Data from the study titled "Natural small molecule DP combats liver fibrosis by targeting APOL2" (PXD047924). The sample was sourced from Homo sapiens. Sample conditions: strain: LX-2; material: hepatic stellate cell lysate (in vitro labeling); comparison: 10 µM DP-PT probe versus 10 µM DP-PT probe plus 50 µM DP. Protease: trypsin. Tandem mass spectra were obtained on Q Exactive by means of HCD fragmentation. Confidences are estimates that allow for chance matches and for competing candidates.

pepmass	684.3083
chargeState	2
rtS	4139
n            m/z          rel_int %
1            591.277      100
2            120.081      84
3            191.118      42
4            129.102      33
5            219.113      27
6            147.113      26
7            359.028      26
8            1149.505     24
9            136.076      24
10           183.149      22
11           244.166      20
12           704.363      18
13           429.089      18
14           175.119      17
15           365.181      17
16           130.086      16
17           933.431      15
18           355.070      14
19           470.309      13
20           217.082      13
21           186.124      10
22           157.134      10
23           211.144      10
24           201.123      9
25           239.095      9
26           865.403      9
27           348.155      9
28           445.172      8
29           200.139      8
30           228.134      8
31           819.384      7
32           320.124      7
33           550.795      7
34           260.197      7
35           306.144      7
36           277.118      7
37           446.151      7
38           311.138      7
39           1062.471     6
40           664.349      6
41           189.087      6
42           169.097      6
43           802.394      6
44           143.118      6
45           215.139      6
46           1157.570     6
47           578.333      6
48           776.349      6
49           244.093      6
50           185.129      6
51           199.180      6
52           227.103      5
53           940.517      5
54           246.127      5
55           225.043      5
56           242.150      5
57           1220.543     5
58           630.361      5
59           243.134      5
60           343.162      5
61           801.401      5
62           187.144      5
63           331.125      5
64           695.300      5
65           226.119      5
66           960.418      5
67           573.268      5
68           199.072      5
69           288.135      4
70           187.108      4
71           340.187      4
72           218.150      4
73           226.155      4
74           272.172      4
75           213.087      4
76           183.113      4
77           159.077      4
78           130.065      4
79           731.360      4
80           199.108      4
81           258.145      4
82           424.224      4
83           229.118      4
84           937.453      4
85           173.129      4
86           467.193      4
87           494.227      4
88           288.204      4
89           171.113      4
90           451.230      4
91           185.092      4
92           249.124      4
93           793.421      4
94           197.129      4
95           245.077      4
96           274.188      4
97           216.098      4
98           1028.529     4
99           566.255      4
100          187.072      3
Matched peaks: {"147.113": "y1", "365.181": "y2", "494.227": "y3", "591.277": "y4", "704.363": "y5", "819.384": "y6", "933.431": "y7", "1062.471": "y8", "1149.505": "y9", "1220.543": "y10", "219.113": "b2", "306.144": "b3", "129.102": "y1-18", "130.086": "y1-17", "348.155": "y2-17", "573.268": "y4-18", "566.255": "y9-18^2", "288.135": "b3-18", "191.118": "a2", "159.077": "int AS", "183.149": "int LP-28", "189.087": "int SE-28", "199.072": "int SE-18", "199.108": "int PE-28", "201.123": "int DL-28", "211.144": "int LP", "216.098": "int EN-28", "217.082": "int SE", "227.103": "int PE", "229.118": "int DL", "244.093": "int EN", "331.125": "int SEN", "340.187": "int LPE", "343.162": "int NDL", "445.172": "int PEW(+31.99)", "446.151": "int SEND", "120.081": "immonium F"}
Potential peptides:
1. FASENDLPEW(+31.99)K, 0.90
PTMs: dioxidation on W10 | Chemical formula: C61H86N14O22 | Calculated mass: 1366.6041 Da | Precursor mass error: -1.5 ppm | Explained intensity: 57% | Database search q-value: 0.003 | Source protein: Ran-specific GTPase-activating protein (RANBP1, P43487) | Location: 58-68 | Protein's organism: Homo sapiens | Measured neutral mass: 1366.602 Da | Residues the ladder does not order: none